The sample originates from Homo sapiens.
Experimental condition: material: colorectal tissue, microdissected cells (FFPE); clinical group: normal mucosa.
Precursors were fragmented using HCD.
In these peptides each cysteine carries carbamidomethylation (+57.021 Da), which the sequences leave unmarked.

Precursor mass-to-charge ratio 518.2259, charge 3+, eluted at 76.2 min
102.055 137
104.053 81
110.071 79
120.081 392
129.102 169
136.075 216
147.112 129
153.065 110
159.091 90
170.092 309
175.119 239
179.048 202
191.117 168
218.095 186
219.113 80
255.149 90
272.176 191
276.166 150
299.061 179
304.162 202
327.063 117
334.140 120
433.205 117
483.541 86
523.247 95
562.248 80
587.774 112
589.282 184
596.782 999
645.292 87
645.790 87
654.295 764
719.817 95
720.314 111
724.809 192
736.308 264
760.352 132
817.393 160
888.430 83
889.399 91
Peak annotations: y1 (175.119), y2 (304.162), y3 (433.205), y4 (562.248), y6 (760.352), y7 (889.399), y8^2+ (523.247), y9^2+ (596.782), y10^2+ (654.295), y11^2+ (719.817), y5-H2O (645.292), y9-H2O^2+ (587.774), y10-NH3^2+ (645.790), a2 (218.095), imm. E (102.055), imm. M (104.053), imm. F (120.081), y11^2+ 13C (720.314)
Putative peptide: NMDFREPTEEER
How sure: firm, 99%
Mods: none
Elemental formula: C63H97N19O25S
Theoretical neutral mass: 1551.6624 Da
Matched intensity: 54%
Source protein: Eukaryotic translation initiation factor 4H (EIF4H, Q15056)
Protein's organism: Homo sapiens
Residues the ladder does not order: P7-T8